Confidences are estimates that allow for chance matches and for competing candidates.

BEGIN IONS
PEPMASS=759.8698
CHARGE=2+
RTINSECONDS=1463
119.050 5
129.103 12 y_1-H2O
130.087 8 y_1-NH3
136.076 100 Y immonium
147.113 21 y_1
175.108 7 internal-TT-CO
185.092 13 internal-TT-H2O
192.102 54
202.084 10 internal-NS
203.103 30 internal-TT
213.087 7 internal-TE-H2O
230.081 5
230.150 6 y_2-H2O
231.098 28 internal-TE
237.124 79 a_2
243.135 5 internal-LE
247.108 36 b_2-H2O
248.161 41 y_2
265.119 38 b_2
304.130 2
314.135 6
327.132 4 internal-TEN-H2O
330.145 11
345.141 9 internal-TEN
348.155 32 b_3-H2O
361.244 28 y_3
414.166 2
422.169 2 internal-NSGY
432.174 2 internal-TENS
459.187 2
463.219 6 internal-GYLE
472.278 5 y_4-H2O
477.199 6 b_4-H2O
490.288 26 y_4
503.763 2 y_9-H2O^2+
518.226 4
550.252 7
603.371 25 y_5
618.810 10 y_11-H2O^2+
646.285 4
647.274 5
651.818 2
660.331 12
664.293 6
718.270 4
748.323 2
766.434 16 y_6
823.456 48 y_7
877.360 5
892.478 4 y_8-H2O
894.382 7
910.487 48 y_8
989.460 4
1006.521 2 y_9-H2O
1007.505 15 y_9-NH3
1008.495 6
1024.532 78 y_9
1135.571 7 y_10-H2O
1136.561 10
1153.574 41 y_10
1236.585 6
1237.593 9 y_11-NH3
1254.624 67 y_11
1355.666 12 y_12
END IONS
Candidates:
* YTTENSGYLEITK (confident, 99%)
PTMs: none; Elemental formula: C67H103N15O25; Share of listed intensity explained: 85%; Backbone bonds with an ion: 12 of 12; Protein's organism: Homo sapiens; Measured neutral mass: 1517.725 Da; Order not fixed by the main ion series: none

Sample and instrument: The sample analysed here came from Homo sapiens. Breast milk peptide extracts analysed by HPLC-high resolution MS/MS on a Q Exactive instrument; peptides matched to bovine milk proteins. The sample: material: breast milk. Precursors were fragmented using HCD.